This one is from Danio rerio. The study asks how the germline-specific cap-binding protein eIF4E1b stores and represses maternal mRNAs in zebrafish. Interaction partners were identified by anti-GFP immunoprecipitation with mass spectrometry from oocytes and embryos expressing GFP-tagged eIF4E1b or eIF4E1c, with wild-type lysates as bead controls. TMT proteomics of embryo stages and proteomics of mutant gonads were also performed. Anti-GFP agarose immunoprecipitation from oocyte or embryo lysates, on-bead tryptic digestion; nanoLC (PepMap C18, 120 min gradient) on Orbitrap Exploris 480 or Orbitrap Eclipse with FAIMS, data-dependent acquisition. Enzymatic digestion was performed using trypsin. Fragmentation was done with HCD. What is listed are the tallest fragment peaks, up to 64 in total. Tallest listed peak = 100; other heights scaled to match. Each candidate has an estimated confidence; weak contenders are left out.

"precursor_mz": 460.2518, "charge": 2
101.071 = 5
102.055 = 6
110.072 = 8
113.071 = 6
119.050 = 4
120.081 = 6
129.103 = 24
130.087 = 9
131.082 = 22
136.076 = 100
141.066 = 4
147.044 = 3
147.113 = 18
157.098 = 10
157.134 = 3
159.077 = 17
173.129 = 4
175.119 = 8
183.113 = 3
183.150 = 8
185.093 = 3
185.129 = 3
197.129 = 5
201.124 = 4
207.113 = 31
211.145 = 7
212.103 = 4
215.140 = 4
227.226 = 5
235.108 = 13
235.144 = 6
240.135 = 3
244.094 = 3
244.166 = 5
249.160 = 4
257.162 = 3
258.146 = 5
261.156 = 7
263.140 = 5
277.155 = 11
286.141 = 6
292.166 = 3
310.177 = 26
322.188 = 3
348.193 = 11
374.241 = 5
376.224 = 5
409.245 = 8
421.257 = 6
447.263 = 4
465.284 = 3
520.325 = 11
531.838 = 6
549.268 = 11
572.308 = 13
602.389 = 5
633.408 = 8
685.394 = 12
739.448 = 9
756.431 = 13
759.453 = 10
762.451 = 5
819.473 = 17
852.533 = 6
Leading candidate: YAIYVYK
Assignment confidence: 99%
PTMs: none; Molecular formula: C47H66N8O11; Cleavages seen: 6 of 6; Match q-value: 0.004; Precursor neutral mass: 918.489 Da; Termini: one end was not made by the enzyme; Residues whose order the peaks leave open: none
Matched peaks:
y1-H2O: 129.10
y1-NH3: 130.09
immonium Y: 136.08
y1: 147.11
internal AI-CO: 157.13
internal AI: 185.13
a2: 207.11
b2: 235.11
internal YV-CO: 235.14
internal IY-CO: 249.16
internal YV: 263.14
internal IY: 277.16
y2-H2O: 292.17
y2: 310.18
b3: 348.19
internal IYV: 376.22
y3: 409.25
internal AIYV: 447.26
y4: 572.31
y5: 685.39
y6: 756.43